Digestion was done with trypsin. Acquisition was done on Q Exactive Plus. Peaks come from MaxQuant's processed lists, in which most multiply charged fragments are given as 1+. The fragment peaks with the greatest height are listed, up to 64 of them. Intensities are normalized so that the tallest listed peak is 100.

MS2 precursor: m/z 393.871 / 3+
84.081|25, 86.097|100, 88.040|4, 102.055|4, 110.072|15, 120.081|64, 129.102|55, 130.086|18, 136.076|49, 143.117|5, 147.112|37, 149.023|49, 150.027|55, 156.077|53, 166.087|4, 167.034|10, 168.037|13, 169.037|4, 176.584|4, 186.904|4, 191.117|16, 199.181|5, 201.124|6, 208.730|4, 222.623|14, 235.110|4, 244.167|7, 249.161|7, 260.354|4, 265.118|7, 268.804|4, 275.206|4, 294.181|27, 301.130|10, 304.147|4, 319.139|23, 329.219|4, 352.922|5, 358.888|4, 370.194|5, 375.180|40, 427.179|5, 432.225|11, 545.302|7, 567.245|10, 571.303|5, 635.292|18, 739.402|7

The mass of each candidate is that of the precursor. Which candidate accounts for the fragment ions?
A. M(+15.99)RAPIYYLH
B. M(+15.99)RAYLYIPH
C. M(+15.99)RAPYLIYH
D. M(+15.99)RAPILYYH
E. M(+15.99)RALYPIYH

Answer: C (M(+15.99)RAPYLIYH). Per candidate, the matched b and y ions number 4 for A, 3 for B, 7 for C, 4 for D and 5 for E.

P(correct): 0.99
Peak annotations: L/I immonium at 86.097, y1 at 156.077, Y immonium at 136.076, b3 at 375.180, y2 at 319.139, b5 at 635.292, H immonium at 110.072, y3 at 432.225, y2-H2O at 301.130, y4 at 545.302, b2 at 304.147